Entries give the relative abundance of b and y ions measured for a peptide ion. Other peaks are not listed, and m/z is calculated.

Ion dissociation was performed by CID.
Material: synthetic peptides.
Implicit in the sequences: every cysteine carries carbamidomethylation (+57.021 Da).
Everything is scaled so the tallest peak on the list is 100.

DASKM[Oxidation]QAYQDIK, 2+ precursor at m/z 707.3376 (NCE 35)
m/z 260.197 (48) y2
m/z 274.103 (2) b3
m/z 339.150 (1) b6^2+
m/z 369.195 (1) y6^2+
m/z 374.668 (1) b7^2+
m/z 375.224 (13) y3
m/z 402.198 (6) b4
m/z 433.224 (1) y7^2+
m/z 456.200 (2) b8^2+
m/z 503.282 (12) y4
m/z 506.742 (2) y8^2+
m/z 520.229 (2) b9^2+
m/z 549.234 (6) b5
m/z 570.790 (23) y9^2+
m/z 577.743 (14) b10^2+
m/z 614.306 (54) y10^2+
m/z 634.285 (3) b11^2+
m/z 649.824 (76) y11^2+
m/z 666.346 (59) y5
m/z 677.292 (15) b6
m/z 737.383 (26) y6
m/z 748.329 (12) b7
m/z 865.441 (28) y7
m/z 911.393 (14) b8
m/z 1012.477 (62) y8
m/z 1039.451 (15) b9
m/z 1140.572 (4) y9
m/z 1154.478 (100) b10
m/z 1227.604 (2) y10
m/z 1267.562 (20) b11

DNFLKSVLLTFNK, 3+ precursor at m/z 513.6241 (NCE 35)
m/z 147.113 (4) y1
m/z 204.616 (2) y3^2+
m/z 230.077 (19) b2
m/z 255.140 (11) y4^2+
m/z 261.156 (26) y2
m/z 311.682 (31) y5^2+
m/z 353.182 (2) b6^2+
m/z 368.224 (32) y6^2+
m/z 377.146 (25) b3
m/z 402.716 (39) b7^2+
m/z 408.224 (67) y3
m/z 417.758 (17) y7^2+
m/z 459.258 (57) b8^2+
m/z 461.274 (10) y8^2+
m/z 490.230 (37) b4
m/z 509.272 (30) y4
m/z 525.321 (7) y9^2+
m/z 566.324 (36) b10^2+
m/z 581.863 (23) y10^2+
m/z 618.325 (10) b5
m/z 622.356 (100) y5
m/z 639.858 (13) b11^2+
m/z 655.398 (54) y11^2+
m/z 696.880 (16) b12^2+
m/z 705.357 (21) b6
m/z 712.419 (10) y12^2+
m/z 735.440 (41) y6
m/z 804.425 (40) b7
m/z 834.508 (3) y7
m/z 917.509 (28) b8
m/z 921.540 (1) y8
m/z 1030.593 (2) b9
m/z 1049.635 (1) y9

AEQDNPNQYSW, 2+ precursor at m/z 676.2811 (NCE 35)
m/z 201.087 (1) b2
m/z 205.097 (9) y1
m/z 292.129 (13) y2
m/z 329.146 (3) b3
m/z 444.173 (8) b4
m/z 455.193 (17) y3
m/z 558.215 (77) b5
m/z 583.251 (8) y4
m/z 655.268 (7) b6
m/z 697.294 (3) y5
m/z 769.311 (5) b7
m/z 794.347 (100) y6
m/z 897.370 (24) b8
m/z 908.390 (9) y7
m/z 1023.417 (3) y8
m/z 1060.433 (18) b9
m/z 1147.465 (20) b10
m/z 1151.475 (1) y9

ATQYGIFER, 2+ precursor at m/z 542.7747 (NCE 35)
m/z 173.092 (4) b2
m/z 175.119 (4) y1
m/z 301.151 (16) b3
m/z 304.162 (13) y2
m/z 311.171 (4) y5^2+
m/z 392.703 (1) y6^2+
m/z 451.230 (66) y3
m/z 456.732 (96) y7^2+
m/z 464.214 (34) b4
m/z 507.256 (16) y8^2+
m/z 521.235 (11) b5
m/z 564.314 (17) y4
m/z 621.336 (93) y5
m/z 634.320 (25) b6
m/z 781.388 (6) b7
m/z 784.399 (100) y6
m/z 910.430 (7) b8
m/z 912.457 (29) y7
m/z 1013.505 (1) y8